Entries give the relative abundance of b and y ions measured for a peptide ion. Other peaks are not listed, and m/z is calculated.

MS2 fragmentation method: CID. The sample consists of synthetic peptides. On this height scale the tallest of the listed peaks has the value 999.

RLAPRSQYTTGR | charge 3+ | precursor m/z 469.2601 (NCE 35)
175.12 146 y1
232.14 49 y2
270.19 49 b2
297.70 268 b5++
299.15 24 y5++
333.19 195 y3
341.23 366 b3
405.24 97 b7++
406.70 49 y7++
434.24 512 y4
438.28 97 b4
486.77 73 b8++
533.28 219 y9++
537.30 122 b9++
568.79 609 y10++
587.82 268 b10++
594.38 146 b5
597.30 414 y5
616.33 658 b11++
625.34 999 y11++
725.36 73 y6
812.39 171 y7

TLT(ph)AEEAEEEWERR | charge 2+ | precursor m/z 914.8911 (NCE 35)
331.22 70 y2
396.15 10 b3
460.26 20 y3
552.76 50 y8++
617.28 140 y9++
646.34 110 y4
681.80 110 y10++
717.32 999 y11++
725.28 20 b6
775.38 80 y5
796.31 30 b7
807.83 170 y12++
827.84 80 b13++
864.37 20 y13++
904.43 90 y6
1033.47 20 y7
1054.40 30 b9
1104.51 90 y8
1233.55 20 y9
1433.63 10 y11
1498.56 10 b12
1654.66 20 b13

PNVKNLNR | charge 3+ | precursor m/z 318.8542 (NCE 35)
175.12 40 y1
201.63 40 y3++
212.10 257 b2
220.14 54 b4++
258.65 54 y4++
277.16 54 b5++
289.16 257 y2
311.17 135 b3
322.70 54 y5++
333.70 13 b6++
372.23 648 y6++
390.72 27 b7++
402.25 230 y3
429.25 999 y7++
439.27 122 b4
516.29 203 y4
644.38 13 y5

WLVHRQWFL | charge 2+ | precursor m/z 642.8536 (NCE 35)
279.17 50 y2
300.17 140 b2
399.24 150 b3
410.73 50 b6++
443.74 40 y6++
465.25 30 y3
493.27 629 y7++
503.77 250 b7++
536.30 80 b4
549.81 60 y8++
577.31 999 b8++
593.31 30 y4
692.40 50 b5
749.41 130 y5
820.46 80 b6
886.47 250 y6
985.54 170 y7
1006.54 50 b7

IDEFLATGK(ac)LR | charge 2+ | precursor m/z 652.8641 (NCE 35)
229.12 60 b2
288.20 150 y2
358.16 90 b3
458.31 190 y3
505.23 290 b4
515.33 869 y4
538.81 90 y9++
596.32 20 y10++
616.38 769 y5
618.31 460 b5
687.41 999 y6
689.35 310 b6
790.40 250 b7
800.50 370 y7
847.42 80 b8
947.57 150 y8
1017.53 190 b9
1076.61 70 y9
1130.61 150 b10
1191.64 20 y10